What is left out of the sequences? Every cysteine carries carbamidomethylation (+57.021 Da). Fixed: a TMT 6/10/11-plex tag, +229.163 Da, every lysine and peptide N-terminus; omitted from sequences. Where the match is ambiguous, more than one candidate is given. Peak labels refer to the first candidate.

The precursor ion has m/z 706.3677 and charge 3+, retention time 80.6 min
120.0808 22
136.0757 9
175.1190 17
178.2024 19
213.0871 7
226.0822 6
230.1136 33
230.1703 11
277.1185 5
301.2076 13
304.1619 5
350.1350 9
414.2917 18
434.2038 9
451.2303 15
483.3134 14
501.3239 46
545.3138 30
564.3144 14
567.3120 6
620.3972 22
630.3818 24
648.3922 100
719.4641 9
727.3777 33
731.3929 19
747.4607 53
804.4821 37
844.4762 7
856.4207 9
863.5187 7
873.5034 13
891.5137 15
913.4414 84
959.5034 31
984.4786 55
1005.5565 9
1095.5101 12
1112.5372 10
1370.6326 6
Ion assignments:
y1 +R	175.12
y2 +E	304.16
y3 +F	451.23
y4 +I	564.31
y5 +Y	727.38
y6 +E	856.42
y7 +G	913.44
y8 +A	984.48
y9 +Q	1112.54
y12 +GSN	1370.63
b1 +A	301.21
b2 +I	414.29
b3 +S	501.32
b4 +F	648.39
b5 +V	747.46
b6 +G	804.48
b7 +S	891.51
b8 +N	1005.56
y3-NH3	434.20
y9-NH3	1095.51
b3-H2O	483.31
b4-H2O	630.38
b7-H2O	873.50
a4	620.40
a5	719.46
a7	863.52
int. FE	277.12
int. GEY	350.14
imm. F	120.08
imm. Y	136.08
cleaved tag	230.17
Best candidate: AISFVGSNQAGEYIFER
Confidence: 99%
Precursor mass error: +1.0 ppm; Backbone bonds with an ion: 16 of 16; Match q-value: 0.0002; Protein: Methylmalonate-semialdehyde/malonate-semialdehyde dehydrogenase [acylating], mitochondrial (Aldh6a1, Q9EQ20); Protein positions: 256-272; Organism: Mus musculus

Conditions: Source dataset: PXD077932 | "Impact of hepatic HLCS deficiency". The sample was sourced from Mus musculus. Sample conditions: run type: fraction series; material: liver; genotype: Hlcs floxed; time: 24 h fasted; tmt mix: eGFP-injected control and iCre-injected Hlcs liver knockout; fraction: 5. Digest: trypsin. Setup: Orbitrap Fusion Lumos, HCD.